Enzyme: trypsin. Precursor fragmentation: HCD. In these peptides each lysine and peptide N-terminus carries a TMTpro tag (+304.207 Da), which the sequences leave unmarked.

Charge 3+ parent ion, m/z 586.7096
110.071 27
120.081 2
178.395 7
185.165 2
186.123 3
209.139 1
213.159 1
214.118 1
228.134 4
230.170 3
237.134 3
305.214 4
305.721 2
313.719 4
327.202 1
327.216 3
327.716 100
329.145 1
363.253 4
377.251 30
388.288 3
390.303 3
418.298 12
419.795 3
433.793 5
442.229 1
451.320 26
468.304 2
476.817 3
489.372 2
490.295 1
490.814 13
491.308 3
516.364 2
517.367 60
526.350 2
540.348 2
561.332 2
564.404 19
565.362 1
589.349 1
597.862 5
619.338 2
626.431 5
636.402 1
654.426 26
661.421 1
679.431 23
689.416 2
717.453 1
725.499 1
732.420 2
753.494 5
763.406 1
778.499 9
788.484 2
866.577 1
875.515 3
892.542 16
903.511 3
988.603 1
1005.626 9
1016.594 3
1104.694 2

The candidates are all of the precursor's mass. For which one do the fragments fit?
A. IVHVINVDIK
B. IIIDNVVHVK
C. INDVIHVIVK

A, IVHVINVDIK.

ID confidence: 99%
Ion assignments:
327.72: b3^2+
517.37: b2
377.25: b4^2+
110.07: imm. H
451.32: y1
654.43: b3
679.43: y3
564.40: y2
892.54: y5
490.81: b6^2+
418.30: b1
1005.63: y6
778.50: y4
753.49: b4
433.79: b5^2+
626.43: a3
597.86: b8^2+
305.21: intact tag
228.13: int. IN
186.12: int. NV-28
390.30: a1
875.52: y5-17
237.13: int. VH
540.35: b7^2+
489.37: a2
1104.69: y7
185.17: int. VI-28
589.35: b8-17^2+
329.15: int. NVD
327.20: int. VIN
214.12: int. NV
213.16: int. VI
866.58: b5
725.50: a4
209.14: int. VH-28
661.42: y3-18
988.60: y6-17
442.23: int. INVD